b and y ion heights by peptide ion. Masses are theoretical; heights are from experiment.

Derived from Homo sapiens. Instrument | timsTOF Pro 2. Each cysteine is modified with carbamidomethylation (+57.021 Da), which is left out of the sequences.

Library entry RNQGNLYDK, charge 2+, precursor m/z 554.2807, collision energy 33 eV
570.274 100.0 "b5"
456.231 55.4 "b4"
425.203 49.2 "y3"
846.422 49.2 "b7"
399.210 37.7 "b3"
961.449 32.3 "b8"
683.358 16.9 "b6"

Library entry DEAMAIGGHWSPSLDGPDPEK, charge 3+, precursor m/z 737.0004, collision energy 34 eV
881.923 100.0 "y17^2"
789.863 94.2 "y15^2"
732.841 61.3 "y13^2"
642.309 55.5 "y6"
870.420 52.0 "y8"
947.444 43.9 "y18^2"
447.154 40.5 "b4"
316.114 38.7 "b3"
1054.505 37.6 "y10"
846.405 35.8 "y16^2"
518.192 33.5 "b5"
585.288 29.5 "y5"
957.452 28.9 "y9"
1141.537 28.9 "y11"
757.336 26.0 "y7"
245.077 23.1 "b2"
761.352 22.0 "y14^2"
1068.457 22.0 "b10"
1327.616 18.5 "y12"
1521.697 6.4 "y14"
373.208 5.2 "y3"
982.962 5.2 "y19^2"

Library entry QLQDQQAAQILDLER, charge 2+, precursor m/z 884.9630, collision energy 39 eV
242.150 100.0 "b2"
304.162 75.0 "y2"
370.208 71.2 "b3"
645.357 52.3 "y5"
532.273 51.5 "y4"
812.390 51.5 "b7"
883.427 51.5 "b8"
485.235 48.5 "b4"
1011.485 44.7 "b9"
758.441 43.2 "y6"
957.536 41.7 "y8"
741.353 36.4 "b6"
613.294 33.3 "b5"
886.499 32.6 "y7"
1028.573 25.8 "y9"
1156.632 15.9 "y10"
1399.718 6.8 "y12"

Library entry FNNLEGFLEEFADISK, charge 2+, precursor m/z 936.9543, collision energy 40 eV
234.145 100.0 "y2"
489.246 91.5 "b4"
935.462 89.7 "b8"
938.447 69.2 "y8"
1064.505 63.2 "b9"
376.162 58.1 "b3"
618.288 55.6 "b5"
1051.531 51.3 "y9"
675.310 48.7 "b6"
680.361 44.4 "y6"
533.293 43.6 "y5"
462.256 41.0 "y4"
1198.599 40.2 "y10"
1384.663 35.9 "y12"
809.404 35.0 "y7"
1255.620 33.3 "y11"
822.378 10.3 "b7"

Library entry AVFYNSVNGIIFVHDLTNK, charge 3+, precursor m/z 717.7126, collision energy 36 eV
362.203 100.0 "y3"
628.854 92.7 "y11^2"
727.373 87.3 "y6"
835.947 70.9 "y15^2"
685.875 67.3 "y12^2"
590.314 66.4 "y5"
778.925 64.6 "y14^2"
895.431 56.3 "b8"
1086.594 54.5 "y9"
991.013 53.6 "y17^2"
917.478 50.9 "y16^2"
973.510 44.6 "y8"
1370.743 43.6 "y12"
1256.700 41.8 "y11"
475.287 40.9 "y4"
826.442 33.6 "y7"

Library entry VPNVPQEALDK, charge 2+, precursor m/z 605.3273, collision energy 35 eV
311.171 100.0 "b3"
899.483 39.2 "y8"
800.415 30.8 "y7"
1110.579 28.3 "y10"
635.351 19.2 "b6"
1013.526 16.7 "y9"
703.362 11.7 "y6"
835.431 7.5 "b8"

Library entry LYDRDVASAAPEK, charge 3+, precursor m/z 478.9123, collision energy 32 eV
373.208 100.0 "y3"
522.278 86.9 "y10^2"
548.283 84.9 "b4"
663.310 80.8 "b5"
392.182 75.8 "b3"
602.314 74.8 "y6"
276.155 73.7 "y2"
444.245 46.5 "y4"
991.484 46.5 "b9"
762.378 41.4 "b6"
444.227 36.4 "y9^2"
673.352 29.3 "y7"
920.447 27.3 "b8"
833.415 22.2 "b7"

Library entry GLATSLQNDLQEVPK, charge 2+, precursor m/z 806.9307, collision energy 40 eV
942.489 100.0 "y8"
244.166 91.5 "y2"
242.150 85.6 "b3"
828.446 75.8 "y7"
343.198 63.4 "b4"
1070.548 61.4 "y9"
472.277 55.6 "y4"
543.314 53.6 "b6"
430.230 43.8 "b5"
1270.627 39.9 "b12"
900.442 34.6 "b9"
713.419 34.0 "y6"
1183.632 32.0 "y10"
600.335 29.4 "y5"
1371.711 28.8 "y12"
671.372 28.1 "b7"
785.415 26.1 "b8"
343.234 16.3 "y3"
1369.696 16.3 "b13"
1270.664 13.7 "y11"
1442.749 5.9 "y13"